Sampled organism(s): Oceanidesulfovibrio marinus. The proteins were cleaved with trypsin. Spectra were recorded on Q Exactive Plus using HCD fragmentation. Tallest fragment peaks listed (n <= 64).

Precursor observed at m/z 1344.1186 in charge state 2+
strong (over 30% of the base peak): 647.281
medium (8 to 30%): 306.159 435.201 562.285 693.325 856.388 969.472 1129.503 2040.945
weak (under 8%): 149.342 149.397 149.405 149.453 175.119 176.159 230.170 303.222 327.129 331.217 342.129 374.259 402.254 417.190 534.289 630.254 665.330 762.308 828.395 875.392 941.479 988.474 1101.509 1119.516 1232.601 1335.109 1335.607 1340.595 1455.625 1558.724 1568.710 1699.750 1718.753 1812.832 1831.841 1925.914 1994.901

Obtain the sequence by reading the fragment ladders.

The precursor m/z of 1344.1186 at charge 2+ translates to a neutral mass of 2686.223 Da.

Starting from water plus a proton (19.018), the y series reads from the C-terminus:
y1 175.119: +156.101 = R
y2 306.159: +131.040 = M
y3 435.201: +129.042 = E
y5 647.281: +212.080 = perhaps D + P (order unknown)
y6 762.308: +115.027 = D
y7 875.392: +113.084 = L/I
y8 988.474: +113.082 = L/I
y9 1119.516: +131.042 = M
y10 1232.601: +113.085 = L/I
y? 1558.724: +326.123 = perhaps Y + Y
y? 1718.753: +160.029 = C(+57.02)
y? 1831.841: +113.088 = L/I
y? 1994.901: +163.060 = Y
What remains between the final y ion and the whole peptide (MH+)? 692.33 = a stretch of undetermined residues

b fragments, read from the N-terminus, starting with one proton (1.007):
b1 331.217: +330.210 = T with the terminal +229.16
b2 402.254: +71.037 = A
b3 562.285: +160.031 = C(+57.02)
b4 693.325: +131.040 = M
b5 856.388: +163.063 = Y
b6 969.472: +113.084 = L/I
b7 1129.503: +160.031 = C(+57.02)
b9 1340.595: +211.092 = perhaps N + P (order unknown)
b10 1455.625: +115.030 = D
b11 1568.710: +113.085 = L/I
b12 1699.750: +131.040 = M
b13 1812.832: +113.082 = L/I
b14 1925.914: +113.082 = L/I
b15 2040.945: +115.031 = D

These steps get as far as [TMT6plex]-TAC[Carbamidomethyl]MYLC[Carbamidomethyl][211.092]DLMLLD[212.080]EMR, leaving the gaps open. I and L are not distinguished.

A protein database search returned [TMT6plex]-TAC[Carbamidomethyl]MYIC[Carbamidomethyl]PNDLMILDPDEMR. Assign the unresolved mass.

PN weighs 211.096, for the gap of 211.092.
PD weighs 212.080, for the gap of 212.080.
Whole peptide: calculated 2686.214 Da, measured 2686.223.

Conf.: firm
Peaks accounted for: 647.28: y5+; 435.20: y3+; 856.39: b5+; 969.47: b6+; 1129.50: b7+; 306.16: y2+; 2040.95: b15+; 693.33: b4+; 562.29: b3+; 1232.60: y10+; 402.25: b2+; 1455.63: b10+; 331.22: b1+; 175.12: y1+; 1558.72: y13+; 230.17: tag ion; 1718.75: y14+; 762.31: y6+; 875.39: y7+; 630.25: y5-NH3+; 828.40: a5+; 1335.61: precursor-NH3++; 665.33: a4+; 1101.51: y9-H2O+; 988.47: y8+; 1699.75: b12+; 1831.84: y15+; 1568.71: b11+; 1812.83: b13+; 303.22: a1+; 534.29: a3+; 941.48: a6+; 1335.11: precursor-H2O++; 374.26: a2+; 1119.52: y9+; 1925.91: b14+; 1994.90: y16+; 1340.60: b9+; 342.13: internal PDE; 417.19: y3-H2O+; 327.13: internal PND